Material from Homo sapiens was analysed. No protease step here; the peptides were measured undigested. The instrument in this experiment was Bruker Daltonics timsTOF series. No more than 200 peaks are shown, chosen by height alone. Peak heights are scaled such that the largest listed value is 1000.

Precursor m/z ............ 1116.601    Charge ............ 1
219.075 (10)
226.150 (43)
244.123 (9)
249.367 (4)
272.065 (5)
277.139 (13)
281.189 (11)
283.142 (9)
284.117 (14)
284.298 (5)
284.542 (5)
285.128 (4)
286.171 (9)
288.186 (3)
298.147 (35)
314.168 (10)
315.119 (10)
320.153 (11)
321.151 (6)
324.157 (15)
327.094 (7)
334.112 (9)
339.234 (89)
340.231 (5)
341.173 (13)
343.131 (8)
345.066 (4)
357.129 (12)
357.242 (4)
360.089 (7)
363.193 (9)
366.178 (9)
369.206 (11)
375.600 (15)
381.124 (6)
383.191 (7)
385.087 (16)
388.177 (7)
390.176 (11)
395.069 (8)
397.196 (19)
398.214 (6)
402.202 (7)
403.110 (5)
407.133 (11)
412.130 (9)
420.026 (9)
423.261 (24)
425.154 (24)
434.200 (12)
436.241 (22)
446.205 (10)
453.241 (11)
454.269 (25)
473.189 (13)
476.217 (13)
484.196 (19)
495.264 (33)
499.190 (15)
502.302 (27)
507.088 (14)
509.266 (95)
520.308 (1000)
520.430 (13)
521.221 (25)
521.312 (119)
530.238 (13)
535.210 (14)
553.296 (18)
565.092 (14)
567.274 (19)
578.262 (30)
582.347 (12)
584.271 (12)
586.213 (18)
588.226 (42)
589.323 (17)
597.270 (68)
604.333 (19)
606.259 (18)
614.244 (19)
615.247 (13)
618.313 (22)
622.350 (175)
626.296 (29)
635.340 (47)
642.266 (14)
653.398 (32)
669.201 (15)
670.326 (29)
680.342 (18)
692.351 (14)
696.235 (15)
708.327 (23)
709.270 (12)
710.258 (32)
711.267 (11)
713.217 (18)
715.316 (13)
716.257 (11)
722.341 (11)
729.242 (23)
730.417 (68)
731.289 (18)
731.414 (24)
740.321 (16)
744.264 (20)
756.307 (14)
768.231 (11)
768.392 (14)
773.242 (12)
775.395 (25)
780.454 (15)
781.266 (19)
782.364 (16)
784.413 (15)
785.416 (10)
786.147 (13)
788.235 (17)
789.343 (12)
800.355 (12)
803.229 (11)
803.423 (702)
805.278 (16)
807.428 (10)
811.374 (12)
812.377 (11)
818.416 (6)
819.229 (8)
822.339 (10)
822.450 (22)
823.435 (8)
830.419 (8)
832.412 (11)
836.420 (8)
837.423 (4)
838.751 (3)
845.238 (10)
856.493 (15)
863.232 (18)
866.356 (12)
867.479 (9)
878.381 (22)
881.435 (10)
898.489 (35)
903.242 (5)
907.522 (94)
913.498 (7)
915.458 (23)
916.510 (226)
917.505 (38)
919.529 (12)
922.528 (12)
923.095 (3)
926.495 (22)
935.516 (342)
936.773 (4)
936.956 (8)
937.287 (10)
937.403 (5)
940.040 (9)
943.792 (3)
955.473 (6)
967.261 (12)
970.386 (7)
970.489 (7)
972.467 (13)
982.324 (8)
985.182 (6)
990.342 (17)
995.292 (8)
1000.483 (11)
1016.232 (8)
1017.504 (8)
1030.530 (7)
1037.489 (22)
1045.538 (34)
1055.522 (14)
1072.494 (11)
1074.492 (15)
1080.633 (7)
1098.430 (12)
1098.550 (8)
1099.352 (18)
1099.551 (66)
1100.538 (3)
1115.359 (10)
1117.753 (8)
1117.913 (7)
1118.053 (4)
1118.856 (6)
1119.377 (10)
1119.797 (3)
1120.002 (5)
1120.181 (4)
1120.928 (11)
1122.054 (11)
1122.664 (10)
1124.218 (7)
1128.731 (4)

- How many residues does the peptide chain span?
  The peptide has 10 residues.

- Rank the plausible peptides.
  AEIPADPKLY, 0.90

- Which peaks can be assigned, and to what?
  y(4)	520.308
y(7)	803.423
b(9)	935.516
y(8)	916.510
int. PADPKL	622.350
y(4) isotope	521.312
int. PADPK	509.266
a(9)	907.522
int. PKL	339.234
b(6)	597.270
p-NH3	1099.551
y(5)	635.340
int. PK	226.150
y(8) isotope	917.505
y(8)-H2O	898.489
y(9)	1045.538
y(4)-H2O	502.302
int. DPKL	454.269
y(3)	423.261
b(8)	822.450
y(5)-NH3	618.313
b(3)	314.168
a(3)	286.171
p-H2O	1098.550
int. PKL isotope	340.231
p-NH3 isotope	1100.538

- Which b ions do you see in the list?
  b3, b6, b8 and b9.

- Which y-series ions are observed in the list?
  y3, y4, y5, y7, y8 and y9.

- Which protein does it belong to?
  Dedicator of cytokinesis protein 8 (DOCK8, Q8NF50), residues 1998 to 2007.